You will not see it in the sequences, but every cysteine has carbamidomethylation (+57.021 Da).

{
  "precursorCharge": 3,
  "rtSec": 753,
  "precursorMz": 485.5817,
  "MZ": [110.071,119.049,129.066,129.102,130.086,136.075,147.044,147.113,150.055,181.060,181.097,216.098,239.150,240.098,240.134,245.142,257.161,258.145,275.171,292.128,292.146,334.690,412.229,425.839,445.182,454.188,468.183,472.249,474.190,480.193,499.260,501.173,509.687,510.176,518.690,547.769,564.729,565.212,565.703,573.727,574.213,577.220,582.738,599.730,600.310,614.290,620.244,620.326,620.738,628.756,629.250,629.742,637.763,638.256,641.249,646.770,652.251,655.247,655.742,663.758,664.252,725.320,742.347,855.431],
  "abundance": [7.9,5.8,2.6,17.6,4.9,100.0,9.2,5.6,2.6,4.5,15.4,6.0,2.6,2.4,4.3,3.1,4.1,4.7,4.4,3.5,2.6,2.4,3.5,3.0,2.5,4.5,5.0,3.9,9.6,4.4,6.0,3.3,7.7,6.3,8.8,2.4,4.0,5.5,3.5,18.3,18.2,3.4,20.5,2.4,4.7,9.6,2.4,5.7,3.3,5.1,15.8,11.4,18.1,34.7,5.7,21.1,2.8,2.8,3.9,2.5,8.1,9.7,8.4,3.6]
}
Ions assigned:
imm(H)	110.071
y1-H2O	129.102
y1-NH3	130.086
y1	147.113
b2	216.098
y2-H2O	257.161
y2-NH3	258.145
y2	275.171
b5-NH3++	292.146
y3	412.229
b4	472.249
y4	499.260
y9-NH3++	547.769
b5	600.310
y5	614.290
y10++	620.326
y6-NH3	725.320
y6	742.347
y7	855.431
Proposed peptides:
  SQKQQLQDSHQK | firm
Mods: none
Share of listed intensity explained: 21%
Cleavages seen: 9 of 11
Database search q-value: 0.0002
Organism: Glycine max
Precursor neutral mass: 1453.723 Da
Residues the ladder does not order: S1-Q2, K3-Q4

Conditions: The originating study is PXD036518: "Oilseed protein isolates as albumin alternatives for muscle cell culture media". The sample: organism: Glycine max; material: soybean protein isolate; extract: alkaline extraction, acid precipitation, soluble at pH 7.2, ultrafiltration 3 kDa. enzyme=trypsin. Spectra from Orbitrap Exploris 480, fragmentation method HCD.